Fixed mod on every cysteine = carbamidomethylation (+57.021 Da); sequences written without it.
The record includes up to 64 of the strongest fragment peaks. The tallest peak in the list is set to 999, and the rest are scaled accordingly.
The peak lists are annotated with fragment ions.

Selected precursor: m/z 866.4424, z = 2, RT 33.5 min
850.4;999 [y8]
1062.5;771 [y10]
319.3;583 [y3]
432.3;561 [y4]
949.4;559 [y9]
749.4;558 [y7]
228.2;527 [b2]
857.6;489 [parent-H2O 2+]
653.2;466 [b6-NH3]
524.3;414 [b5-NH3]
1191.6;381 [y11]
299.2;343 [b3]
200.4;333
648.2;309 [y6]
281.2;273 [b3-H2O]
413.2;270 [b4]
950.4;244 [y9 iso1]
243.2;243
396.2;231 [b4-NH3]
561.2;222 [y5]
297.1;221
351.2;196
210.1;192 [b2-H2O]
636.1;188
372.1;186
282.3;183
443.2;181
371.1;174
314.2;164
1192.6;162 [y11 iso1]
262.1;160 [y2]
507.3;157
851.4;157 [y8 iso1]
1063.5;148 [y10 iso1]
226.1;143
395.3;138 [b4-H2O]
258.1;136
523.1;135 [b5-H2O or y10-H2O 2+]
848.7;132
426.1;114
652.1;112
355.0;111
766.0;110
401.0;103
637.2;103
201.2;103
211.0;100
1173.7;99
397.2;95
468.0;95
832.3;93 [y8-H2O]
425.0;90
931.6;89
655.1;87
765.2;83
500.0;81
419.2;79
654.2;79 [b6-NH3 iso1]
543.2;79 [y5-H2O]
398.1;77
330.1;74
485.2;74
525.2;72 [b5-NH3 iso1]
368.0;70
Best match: QVANQELVTTSELGDK (prob. 99%)
PTMs: none | Calculated monoisotopic mass: 1730.8687 Da | Precursor mass error: +0.9 ppm | Bonds covered: 13 of 15 | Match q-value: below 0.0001 | Protein match: Uncharacterized protein YpuA (ypuA, P31847) | Position in protein: 163-178 | Observed mass: 1730.870 Da

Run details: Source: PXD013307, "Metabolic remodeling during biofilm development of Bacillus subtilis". Sample organism: Bacillus subtilis subsp. subtilis NCIB 3610 = ATCC 6051 = DSM 10. Conditions of this sample: strain: NCIB 3610; material: pellicle biofilm cells; time: 32 h. Enzymatic digestion was performed using trypsin. The data were collected using HCD fragmentation. Fragments were measured at unit resolution, so match them within 0.5 m/z.